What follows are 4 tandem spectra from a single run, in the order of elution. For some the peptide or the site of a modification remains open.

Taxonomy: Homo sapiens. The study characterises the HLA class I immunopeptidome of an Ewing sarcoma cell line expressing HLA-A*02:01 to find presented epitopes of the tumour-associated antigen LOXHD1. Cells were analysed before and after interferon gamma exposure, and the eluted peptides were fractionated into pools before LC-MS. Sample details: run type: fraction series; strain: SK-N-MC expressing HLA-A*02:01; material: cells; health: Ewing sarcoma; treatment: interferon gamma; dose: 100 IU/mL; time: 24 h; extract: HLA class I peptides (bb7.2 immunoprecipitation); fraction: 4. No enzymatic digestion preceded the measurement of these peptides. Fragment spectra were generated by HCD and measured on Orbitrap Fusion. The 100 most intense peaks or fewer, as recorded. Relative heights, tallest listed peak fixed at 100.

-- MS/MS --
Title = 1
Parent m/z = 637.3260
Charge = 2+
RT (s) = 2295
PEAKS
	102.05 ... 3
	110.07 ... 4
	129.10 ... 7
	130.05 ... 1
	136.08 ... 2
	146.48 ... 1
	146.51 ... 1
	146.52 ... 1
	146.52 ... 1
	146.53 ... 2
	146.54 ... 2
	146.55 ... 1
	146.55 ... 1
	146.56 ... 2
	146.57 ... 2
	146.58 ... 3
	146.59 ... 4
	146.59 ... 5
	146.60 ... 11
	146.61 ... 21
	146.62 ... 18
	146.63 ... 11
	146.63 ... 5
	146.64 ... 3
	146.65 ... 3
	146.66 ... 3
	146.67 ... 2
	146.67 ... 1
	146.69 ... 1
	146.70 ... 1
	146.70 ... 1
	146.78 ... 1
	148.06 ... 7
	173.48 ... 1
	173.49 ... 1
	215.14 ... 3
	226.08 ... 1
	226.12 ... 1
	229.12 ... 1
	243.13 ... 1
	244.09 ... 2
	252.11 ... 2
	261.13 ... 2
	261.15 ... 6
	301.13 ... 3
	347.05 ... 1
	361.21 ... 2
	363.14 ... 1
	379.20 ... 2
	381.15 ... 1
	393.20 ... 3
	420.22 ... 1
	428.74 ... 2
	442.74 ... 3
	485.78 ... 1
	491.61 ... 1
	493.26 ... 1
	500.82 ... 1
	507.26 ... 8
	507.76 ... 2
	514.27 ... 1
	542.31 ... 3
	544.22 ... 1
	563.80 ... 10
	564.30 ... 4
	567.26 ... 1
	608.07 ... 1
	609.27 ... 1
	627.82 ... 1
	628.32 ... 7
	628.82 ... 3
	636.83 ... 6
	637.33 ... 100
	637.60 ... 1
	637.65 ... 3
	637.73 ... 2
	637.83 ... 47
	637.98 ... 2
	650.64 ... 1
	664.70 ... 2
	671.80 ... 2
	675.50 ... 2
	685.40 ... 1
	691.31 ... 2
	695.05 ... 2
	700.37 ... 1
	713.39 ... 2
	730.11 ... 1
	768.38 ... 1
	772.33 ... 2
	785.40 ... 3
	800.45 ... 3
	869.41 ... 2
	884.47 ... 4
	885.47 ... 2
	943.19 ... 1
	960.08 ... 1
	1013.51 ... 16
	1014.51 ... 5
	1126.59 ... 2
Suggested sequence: KLYHNEVEIE
ID confidence: 0.90
Other candidates: nothing close
Marked peaks: 637.33: prec 2+, 1013.51: b8, 563.80: b9 2+, 507.26: b8 2+, 628.32: prec-H2O 2+, 148.06: y1, 261.15: y2, 1014.51: b8 13C, 110.07: Imm-H, 884.47: b7, 564.30: b9 2+ 13C, 393.20: b6 2+, 785.40: b6, 628.82: prec-H2O 2+ 13C, 442.74: b7 2+, 542.31: b4, 102.05: Imm-E, 507.76: b8 2+ 13C, 885.47: b7 13C, 1126.59: b9, 869.41: y7, 136.08: Imm-Y, 381.15: internal-HNE, 768.38: b6-NH3, 130.05: y1-H2O, 544.22: internal-YHNE, 243.13: y2-H2O, 363.14: internal-HNE-H2O

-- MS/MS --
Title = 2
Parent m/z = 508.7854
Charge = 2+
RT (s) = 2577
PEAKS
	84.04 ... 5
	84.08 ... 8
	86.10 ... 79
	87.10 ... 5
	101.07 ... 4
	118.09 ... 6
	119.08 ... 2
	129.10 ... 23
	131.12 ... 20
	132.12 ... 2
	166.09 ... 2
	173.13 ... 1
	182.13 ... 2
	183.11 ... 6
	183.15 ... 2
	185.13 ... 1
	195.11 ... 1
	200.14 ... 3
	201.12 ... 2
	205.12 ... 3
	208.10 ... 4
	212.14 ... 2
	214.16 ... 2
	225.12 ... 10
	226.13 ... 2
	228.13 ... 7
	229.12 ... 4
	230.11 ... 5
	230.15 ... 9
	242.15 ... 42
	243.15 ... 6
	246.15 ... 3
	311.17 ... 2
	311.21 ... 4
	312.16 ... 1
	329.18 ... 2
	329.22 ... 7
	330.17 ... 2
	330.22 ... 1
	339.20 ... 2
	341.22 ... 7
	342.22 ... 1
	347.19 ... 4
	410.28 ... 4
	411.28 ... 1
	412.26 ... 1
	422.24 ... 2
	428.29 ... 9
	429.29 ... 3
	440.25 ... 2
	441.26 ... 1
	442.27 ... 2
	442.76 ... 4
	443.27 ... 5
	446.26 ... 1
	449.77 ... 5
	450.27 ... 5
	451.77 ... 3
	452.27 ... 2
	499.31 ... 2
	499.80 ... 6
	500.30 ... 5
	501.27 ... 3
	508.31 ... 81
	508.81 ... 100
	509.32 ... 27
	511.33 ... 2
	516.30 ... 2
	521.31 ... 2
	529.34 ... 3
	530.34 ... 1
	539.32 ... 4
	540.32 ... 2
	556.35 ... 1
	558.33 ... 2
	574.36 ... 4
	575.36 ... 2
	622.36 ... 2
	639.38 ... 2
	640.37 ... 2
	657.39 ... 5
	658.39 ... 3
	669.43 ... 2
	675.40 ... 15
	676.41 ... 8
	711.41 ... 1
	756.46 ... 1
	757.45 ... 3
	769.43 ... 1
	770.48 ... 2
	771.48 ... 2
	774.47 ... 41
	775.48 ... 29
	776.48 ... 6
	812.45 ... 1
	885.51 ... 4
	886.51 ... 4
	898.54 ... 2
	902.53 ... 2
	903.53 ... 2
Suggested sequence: unassigned

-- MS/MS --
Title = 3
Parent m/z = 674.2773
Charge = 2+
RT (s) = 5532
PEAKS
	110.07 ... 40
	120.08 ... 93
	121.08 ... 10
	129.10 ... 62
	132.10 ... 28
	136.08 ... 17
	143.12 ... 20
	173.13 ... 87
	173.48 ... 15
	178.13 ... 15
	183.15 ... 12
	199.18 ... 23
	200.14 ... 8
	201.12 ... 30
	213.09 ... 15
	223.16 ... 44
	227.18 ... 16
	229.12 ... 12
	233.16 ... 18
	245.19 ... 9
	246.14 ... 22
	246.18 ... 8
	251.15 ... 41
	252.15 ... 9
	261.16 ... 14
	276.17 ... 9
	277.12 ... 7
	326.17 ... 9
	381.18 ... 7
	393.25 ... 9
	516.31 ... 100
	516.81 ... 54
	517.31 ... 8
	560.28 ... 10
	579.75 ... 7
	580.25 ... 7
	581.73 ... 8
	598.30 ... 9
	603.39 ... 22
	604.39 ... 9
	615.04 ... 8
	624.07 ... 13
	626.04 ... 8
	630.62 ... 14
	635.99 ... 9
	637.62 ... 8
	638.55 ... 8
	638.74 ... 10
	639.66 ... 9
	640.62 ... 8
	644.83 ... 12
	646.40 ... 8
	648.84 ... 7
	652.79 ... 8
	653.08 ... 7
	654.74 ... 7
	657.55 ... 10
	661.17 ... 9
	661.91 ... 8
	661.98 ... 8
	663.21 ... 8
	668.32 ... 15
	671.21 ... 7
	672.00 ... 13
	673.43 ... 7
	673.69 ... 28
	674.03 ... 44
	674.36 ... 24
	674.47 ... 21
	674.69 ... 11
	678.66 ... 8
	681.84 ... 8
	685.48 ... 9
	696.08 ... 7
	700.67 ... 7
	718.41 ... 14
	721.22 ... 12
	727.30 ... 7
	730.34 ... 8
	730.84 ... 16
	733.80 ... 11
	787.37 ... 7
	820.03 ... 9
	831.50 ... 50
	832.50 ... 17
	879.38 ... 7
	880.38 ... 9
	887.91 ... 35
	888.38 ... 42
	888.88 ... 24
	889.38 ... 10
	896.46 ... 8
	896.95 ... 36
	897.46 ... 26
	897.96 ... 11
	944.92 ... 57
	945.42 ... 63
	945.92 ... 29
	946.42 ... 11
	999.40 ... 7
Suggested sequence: unassigned

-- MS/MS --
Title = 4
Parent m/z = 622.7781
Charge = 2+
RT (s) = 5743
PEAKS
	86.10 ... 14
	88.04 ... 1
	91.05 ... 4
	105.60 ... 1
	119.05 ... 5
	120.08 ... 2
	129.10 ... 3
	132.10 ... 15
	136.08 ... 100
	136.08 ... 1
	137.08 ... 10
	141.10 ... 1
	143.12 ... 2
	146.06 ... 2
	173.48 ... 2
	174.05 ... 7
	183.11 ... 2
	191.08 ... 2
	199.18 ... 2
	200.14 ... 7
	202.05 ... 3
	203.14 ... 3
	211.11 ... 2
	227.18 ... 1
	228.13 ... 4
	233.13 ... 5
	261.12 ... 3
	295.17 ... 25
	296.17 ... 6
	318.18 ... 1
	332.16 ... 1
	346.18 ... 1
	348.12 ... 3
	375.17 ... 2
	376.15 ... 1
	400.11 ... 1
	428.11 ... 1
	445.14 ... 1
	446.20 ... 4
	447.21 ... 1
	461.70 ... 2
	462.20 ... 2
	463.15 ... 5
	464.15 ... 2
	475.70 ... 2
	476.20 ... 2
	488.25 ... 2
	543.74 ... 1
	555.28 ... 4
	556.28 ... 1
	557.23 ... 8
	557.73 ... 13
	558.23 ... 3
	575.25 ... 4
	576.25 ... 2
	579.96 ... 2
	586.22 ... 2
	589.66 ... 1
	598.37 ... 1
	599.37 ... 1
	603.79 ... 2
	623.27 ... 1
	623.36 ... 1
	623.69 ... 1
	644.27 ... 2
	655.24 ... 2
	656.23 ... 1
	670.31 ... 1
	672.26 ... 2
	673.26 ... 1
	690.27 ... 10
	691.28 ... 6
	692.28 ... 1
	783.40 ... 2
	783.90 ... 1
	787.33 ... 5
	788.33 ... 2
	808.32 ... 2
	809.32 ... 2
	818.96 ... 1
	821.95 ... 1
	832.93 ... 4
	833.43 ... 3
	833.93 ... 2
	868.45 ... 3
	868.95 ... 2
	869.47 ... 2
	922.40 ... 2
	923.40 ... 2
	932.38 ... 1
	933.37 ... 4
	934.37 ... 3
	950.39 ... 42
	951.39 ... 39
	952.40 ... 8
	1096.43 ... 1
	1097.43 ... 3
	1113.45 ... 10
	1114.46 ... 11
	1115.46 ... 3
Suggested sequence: no reliable match